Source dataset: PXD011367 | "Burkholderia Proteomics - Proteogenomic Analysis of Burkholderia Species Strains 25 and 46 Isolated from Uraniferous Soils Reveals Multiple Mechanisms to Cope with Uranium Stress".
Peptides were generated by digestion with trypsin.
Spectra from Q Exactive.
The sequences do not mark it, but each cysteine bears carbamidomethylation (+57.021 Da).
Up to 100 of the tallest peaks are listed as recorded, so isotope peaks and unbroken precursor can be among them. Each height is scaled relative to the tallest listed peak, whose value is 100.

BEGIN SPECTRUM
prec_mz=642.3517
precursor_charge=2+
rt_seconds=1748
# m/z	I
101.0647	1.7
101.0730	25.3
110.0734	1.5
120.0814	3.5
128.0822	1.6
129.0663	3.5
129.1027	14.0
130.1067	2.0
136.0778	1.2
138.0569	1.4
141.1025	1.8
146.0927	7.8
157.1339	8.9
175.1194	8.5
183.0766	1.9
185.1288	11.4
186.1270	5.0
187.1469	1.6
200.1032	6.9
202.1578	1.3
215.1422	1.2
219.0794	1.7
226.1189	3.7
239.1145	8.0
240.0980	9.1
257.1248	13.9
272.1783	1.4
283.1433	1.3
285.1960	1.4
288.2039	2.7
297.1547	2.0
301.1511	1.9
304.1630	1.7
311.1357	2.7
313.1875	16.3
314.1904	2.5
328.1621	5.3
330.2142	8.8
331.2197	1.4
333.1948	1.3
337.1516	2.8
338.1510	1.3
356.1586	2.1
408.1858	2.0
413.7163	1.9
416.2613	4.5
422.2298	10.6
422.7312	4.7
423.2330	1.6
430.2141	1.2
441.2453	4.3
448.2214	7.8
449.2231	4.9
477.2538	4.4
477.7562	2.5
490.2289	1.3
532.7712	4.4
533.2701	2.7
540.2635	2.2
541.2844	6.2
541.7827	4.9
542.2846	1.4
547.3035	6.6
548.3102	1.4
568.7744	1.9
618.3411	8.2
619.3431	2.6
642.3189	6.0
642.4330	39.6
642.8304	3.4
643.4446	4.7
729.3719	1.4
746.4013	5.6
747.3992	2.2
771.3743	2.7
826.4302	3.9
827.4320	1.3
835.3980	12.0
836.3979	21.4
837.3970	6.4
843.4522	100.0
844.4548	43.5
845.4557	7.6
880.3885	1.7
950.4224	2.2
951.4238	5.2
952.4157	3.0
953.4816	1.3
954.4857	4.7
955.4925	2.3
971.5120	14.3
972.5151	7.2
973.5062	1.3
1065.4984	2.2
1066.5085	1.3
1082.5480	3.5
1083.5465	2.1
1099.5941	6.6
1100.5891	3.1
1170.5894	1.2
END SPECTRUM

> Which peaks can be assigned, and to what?
* 175.1194 = y1 +R
* 288.2039 = y2 +L
* 416.2613 = y3 +Q
* 547.3035 = y4 +M
* 618.3411 = y5 +A
* 746.4013 = y6 +Q
* 843.4522 = y7 +P
* 422.2298 = y7^2
* 971.5120 = y8 +Q
* 185.1288 = b2 +LA
* 313.1875 = b3 +Q
* 441.2453 = b4 +Q
* 729.3719 = y6-NH3
* 826.4302 = y7-NH3
* 413.7163 = y7-NH3^2
* 954.4857 = y8-NH3
* 1082.5480 = y9-NH3
* 157.1339 = a2
* 285.1960 = a3
* 200.1032 = internal-AQ
* 226.1189 = internal-QP
* 257.1248 = internal-QQ
* 297.1547 = internal-PQA
* 328.1621 = internal-AQQ
* 314.1904 = b3 iso1
* 422.7312 = y7^2 iso1
* 423.2330 = y7^2 iso2
* 548.3102 = y4 iso1
* 619.3431 = y5 iso1
* 747.3992 = y6 iso1
* 827.4320 = y7-NH3 iso1
* 844.4548 = y7 iso1
* 845.4557 = y7 iso2
* 955.4925 = y8-NH3 iso1
* 972.5151 = y8 iso1
* 1083.5465 = y9-NH3 iso1

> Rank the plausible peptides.
LAQQPQAMQLR
Reliability: high
Other possibilities: none in contention
Apparently also in the isolation window: FGKDPFTGEER (2+), giving y2 304.1630, b3 333.1948, b4 448.2214, y4 490.2289, y7 835.3980, y8 950.4224